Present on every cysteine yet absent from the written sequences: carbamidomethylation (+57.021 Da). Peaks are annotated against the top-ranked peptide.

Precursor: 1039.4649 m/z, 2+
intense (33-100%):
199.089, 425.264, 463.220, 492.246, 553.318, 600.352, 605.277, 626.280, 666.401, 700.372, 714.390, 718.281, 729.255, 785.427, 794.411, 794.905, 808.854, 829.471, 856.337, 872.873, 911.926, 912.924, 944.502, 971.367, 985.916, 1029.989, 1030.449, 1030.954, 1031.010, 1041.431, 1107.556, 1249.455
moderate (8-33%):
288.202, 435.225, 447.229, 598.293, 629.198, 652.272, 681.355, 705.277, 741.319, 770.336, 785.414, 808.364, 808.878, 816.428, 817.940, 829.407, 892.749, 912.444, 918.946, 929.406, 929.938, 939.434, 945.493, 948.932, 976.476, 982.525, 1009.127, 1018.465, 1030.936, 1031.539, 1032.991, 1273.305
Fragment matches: none
Suggested sequence: unassigned
Neutral mass: 2076.915 Da

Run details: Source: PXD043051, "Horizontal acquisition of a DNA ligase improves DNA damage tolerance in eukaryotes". Sample organism: Adineta vaga. The digest was prepared with trypsin. Measurements were performed with timsTOF Pro as the instrument.